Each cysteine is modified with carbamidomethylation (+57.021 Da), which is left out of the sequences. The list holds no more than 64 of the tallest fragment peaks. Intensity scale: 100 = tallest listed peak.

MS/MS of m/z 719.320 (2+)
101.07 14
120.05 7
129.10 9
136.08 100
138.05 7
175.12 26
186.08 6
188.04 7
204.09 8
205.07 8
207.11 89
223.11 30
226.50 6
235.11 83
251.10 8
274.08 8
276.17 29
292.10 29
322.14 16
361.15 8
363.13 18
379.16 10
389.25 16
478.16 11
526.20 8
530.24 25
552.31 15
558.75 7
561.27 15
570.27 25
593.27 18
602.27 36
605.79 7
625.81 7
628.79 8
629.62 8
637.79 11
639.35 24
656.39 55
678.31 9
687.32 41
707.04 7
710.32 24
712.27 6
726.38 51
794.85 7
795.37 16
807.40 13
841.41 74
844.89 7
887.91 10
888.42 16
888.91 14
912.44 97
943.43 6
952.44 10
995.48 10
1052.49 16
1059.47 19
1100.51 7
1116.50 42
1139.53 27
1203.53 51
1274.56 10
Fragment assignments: y1 175.12 | y2 276.17 | y3 389.25 | y4 552.31 | y5 639.35 | y6 726.38 | y7 841.41 | y8 912.44 | y9 1059.47 | y9++ 530.24 | y10 1116.50 | y10++ 558.75 | y11 1203.53 | y11++ 602.27 | y12 1274.56 | y12++ 637.79 | b2 235.11 | b3 322.14 | b4 379.16 | b5 526.20 | b7 712.27 | y9-CH4SO 995.48 | y11-CH4SO 1139.53 | y11-CH4SO++ 570.27 | y11-H2O++ 593.27 | y12-CH4SO++ 605.79 | y12-H2O++ 628.79 | b4-H2O 361.15 | a2 207.11 | parent-CH4SO++ 687.32 | parent-H2O++ 710.32 | internal GM[+15.9949] 205.07 | internal SY-CO 223.11 | internal SY 251.10 | internal SGM[+15.9949]-H2O 274.08 | internal SGM[+15.9949] 292.10 | internal ASGM[+15.9949] 363.13 | imm Y 136.08
Possible peptides:
#1 YASGM[+15.9949]ADSSYITR, very high
Monoisotopic mass: 1436.6242 Da
Intensity explained: 79%
Backbone bonds with an ion: 12 of 12
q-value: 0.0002
Protein match: Fibronectin type-III domain-containing protein (WBGene00107389, A0A8R1UDF7)
Precursor neutral mass: 1436.625 Da

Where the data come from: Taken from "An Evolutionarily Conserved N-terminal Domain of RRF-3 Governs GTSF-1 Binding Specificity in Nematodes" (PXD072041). The study's record names Caenorhabditis briggsae and Pristionchus pacificus. Gravid adult lysate immunoprecipitation; short SDS-PAGE run, in-gel trypsin digestion, StageTip desalting; nano-LC C18 94 min gradient on Q Exactive Plus, top 10 data-dependent acquisition, label-free quantification with MaxQuant. Proteins were subjected to digestion with trypsin. For these measurements the instrument was Q Exactive Plus and fragmentation was done by HCD.